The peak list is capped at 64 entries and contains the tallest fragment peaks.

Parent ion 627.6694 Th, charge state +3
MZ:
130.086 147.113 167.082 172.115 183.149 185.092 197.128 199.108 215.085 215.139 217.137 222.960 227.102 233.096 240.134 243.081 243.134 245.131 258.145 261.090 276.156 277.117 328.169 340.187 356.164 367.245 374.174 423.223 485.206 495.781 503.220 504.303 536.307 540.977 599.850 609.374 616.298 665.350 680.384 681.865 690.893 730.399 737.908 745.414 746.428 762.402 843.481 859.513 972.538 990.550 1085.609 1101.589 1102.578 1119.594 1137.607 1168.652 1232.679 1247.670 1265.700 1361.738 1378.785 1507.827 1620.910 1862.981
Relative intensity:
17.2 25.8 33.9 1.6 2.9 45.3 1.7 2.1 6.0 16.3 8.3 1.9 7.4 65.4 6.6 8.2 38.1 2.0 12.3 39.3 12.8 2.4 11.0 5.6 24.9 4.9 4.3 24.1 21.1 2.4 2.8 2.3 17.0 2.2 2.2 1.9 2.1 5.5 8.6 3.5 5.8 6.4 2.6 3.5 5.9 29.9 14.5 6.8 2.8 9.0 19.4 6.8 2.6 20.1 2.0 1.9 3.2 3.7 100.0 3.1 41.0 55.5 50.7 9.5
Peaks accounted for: y1-NH3+ 130.09 | y1+ 147.11 | int(PE-CO) 199.11 | int(IE-CO) 215.14 | int(MI-CO) 217.14 | int(PE) 227.10 | a2+ 233.10 | b2-H2O+ 243.08 | int(IE) 243.13 | int(MI) 245.13 | y2-H2O+ 258.15 | b2+ 261.09 | y2+ 276.16 | int(FE) 277.12 | int(ELP) 340.19 | b3-H2O+ 356.16 | int(PLR) 367.25 | b3+ 374.17 | y3+ 423.22 | b4-H2O+ 485.21 | b4+ 503.22 | int(PLRH) 504.30 | y4+ 536.31 | y13+++ 540.98 | b5+ 616.30 | y5+ 665.35 | int(PLRHPE) 730.40 | y12-H2O++ 745.41 | y6+ 762.40 | b9-H2O+ 1101.59 | b9-NH3+ 1102.58 | b9+ 1119.59 | y9+ 1168.65 | y10+ 1265.70 | y11+ 1378.79 | y12+ 1507.83 | y13+ 1620.91
Match: EMIELPLRHPEIFEK - near certain, 99%
Modified residues: none; Intensity explained: 76%; Measured neutral mass: 1879.986 Da

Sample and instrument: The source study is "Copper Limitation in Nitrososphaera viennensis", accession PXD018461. In terms of species, the sample is from Nitrososphaera viennensis EN76. The study examines how the soil ammonia-oxidizing archaeon Nitrososphaera viennensis responds to copper limitation induced by the chelator TETA. Transcriptomics compared copper-limited and copper-replete cultures. Proteomics covered only two copper-limited cultures harvested on day 13, with no control proteomes. Sample details: strain: EN76; material: cells; treatment: copper limitation (TETA chelator); time: 13 days; extract: TRIzol protein extract. The proteins had been digested by trypsin. Note that the instrument was Q Exactive Plus. Processing: isotope clusters collapsed and converted to charge 1; other peaks left as measured.